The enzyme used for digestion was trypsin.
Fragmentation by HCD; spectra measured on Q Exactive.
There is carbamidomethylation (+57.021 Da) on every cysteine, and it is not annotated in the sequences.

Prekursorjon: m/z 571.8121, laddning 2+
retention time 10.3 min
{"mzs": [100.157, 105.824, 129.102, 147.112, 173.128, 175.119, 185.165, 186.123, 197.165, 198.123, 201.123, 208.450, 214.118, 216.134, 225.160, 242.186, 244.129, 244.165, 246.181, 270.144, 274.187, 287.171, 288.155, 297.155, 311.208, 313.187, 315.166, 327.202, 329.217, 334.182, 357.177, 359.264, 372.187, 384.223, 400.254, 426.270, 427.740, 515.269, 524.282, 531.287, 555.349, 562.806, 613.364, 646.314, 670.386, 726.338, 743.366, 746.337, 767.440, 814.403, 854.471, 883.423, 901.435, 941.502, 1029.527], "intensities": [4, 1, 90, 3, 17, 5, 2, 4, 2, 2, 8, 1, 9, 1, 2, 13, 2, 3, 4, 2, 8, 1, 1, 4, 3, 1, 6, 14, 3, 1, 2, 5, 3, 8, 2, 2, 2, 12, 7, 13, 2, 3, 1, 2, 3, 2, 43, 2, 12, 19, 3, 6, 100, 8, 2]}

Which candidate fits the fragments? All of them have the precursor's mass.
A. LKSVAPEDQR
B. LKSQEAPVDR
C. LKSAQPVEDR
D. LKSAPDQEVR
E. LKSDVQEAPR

Option D.

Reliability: firm
Assignments:
y1: 175.119
y2: 274.187
y4: 531.287
y5: 646.314
y6: 743.366
y6++: 372.187
y7: 814.403
y8: 901.435
y9: 1029.527
y9++: 515.269
b2: 242.186
b3: 329.217
b4: 400.254
y6-NH3: 726.338
y8-H2O: 883.423
b2-NH3: 225.160
b3-H2O: 311.208
p-H2O++: 562.806
internal KS-H2O: 198.123
internal KS: 216.134
internal KSA: 287.171
internal QEV: 357.177
internal KSAP: 384.223